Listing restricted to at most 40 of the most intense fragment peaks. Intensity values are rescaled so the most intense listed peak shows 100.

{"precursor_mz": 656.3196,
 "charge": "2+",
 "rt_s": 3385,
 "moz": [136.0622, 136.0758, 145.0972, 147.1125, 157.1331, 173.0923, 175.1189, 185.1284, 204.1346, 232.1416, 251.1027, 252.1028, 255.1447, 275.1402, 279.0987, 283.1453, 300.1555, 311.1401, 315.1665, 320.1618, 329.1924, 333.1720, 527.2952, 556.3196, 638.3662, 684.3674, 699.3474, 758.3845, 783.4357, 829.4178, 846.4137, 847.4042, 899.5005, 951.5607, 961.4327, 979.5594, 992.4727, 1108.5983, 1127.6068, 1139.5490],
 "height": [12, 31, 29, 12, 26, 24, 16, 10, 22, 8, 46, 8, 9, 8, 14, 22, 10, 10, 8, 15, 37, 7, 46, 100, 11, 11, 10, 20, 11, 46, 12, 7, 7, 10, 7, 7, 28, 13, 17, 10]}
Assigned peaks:
| m/z | ion |
|---|---|
| 175.1189 | y1 |
| 232.1416 | y2 |
| 556.3196 | y5 |
| 758.3845 | y7 |
| 829.4178 | y8 |
| 992.4727 | y9 |
| 1139.5490 | y10 |
| 173.0923 | b2 |
| 320.1618 | b3 |
| 145.0972 | a2 |
| 283.1453 | int FY-28 |
| 311.1401 | int FY |
| 136.0758 | imm. Y |
Candidates, best first:
* TAFYASDPNLGR: near certain
PTMs: none | Chemical formula: C58H86N16O19 | Calculated mass: 1310.6255 Da | Mass error: -0.7 ppm | Matched intensity: 47% | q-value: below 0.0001 | From protein: Arginine biosynthesis bifunctional protein ArgJ (argJ, Q1LIN7) | Residues whose order the peaks leave open: T1-A2, S6-D7, P8-L10

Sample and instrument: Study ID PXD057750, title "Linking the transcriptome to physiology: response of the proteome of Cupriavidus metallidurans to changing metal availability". Sampled organism(s): Cupriavidus metallidurans CH34. The sample: medium: Tris-buffered mineral salt medium with sodium gluconate. The proteins were cleaved with trypsin. MS/MS on Orbitrap Exploris 480, fragmentation by HCD.